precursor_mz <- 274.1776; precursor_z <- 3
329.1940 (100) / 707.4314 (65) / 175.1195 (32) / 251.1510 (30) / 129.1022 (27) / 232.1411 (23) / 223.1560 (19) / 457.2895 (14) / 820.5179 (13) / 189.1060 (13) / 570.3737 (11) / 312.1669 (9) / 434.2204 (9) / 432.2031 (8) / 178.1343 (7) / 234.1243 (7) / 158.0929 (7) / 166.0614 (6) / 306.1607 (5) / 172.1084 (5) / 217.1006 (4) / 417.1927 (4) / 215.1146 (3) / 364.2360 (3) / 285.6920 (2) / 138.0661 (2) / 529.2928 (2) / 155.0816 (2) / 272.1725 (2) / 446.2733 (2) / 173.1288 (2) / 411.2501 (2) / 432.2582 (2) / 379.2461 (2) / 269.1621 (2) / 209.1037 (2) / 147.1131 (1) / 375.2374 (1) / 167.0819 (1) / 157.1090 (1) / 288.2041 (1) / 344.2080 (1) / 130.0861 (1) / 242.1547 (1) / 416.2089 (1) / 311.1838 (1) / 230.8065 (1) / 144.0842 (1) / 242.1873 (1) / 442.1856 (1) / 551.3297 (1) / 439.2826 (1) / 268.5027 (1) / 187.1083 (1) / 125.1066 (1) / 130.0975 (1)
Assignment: LHLKPGR [99%]
PTMs: none
Chemical formula: C37H65N13O8
Backbone bonds with an ion: 6 of 6
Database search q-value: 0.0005
Protein match: Inter-alpha-trypsin inhibitor heavy chain H2 (Fragments) (ITIH2, P56651)
Precursor neutral mass: 819.511 Da
Stretches of unproven order: none
Peak annotations:
internal PG: 155.0816
y1-H2O: 157.1090
y1-NH3: 158.0929
y1: 175.1195
y2-NH3: 215.1146
a2: 223.1560
y2: 232.1411
internal LK: 242.1873
b2: 251.1510
prec-NH3 3+: 268.5027
y5 2+: 285.6920
y3-H2O: 311.1838
y3-NH3: 312.1669
y3: 329.1940
b3: 364.2360
internal HLK: 379.2461
y4: 457.2895
y5: 570.3737
y6: 707.4314
prec: 820.5179

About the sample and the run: Sample details: strain: Vero; material: cell culture supernatant; extract: SP3 bead-based trypsin digest. Protease used: trypsin. Instrument for these spectra: Q Exactive.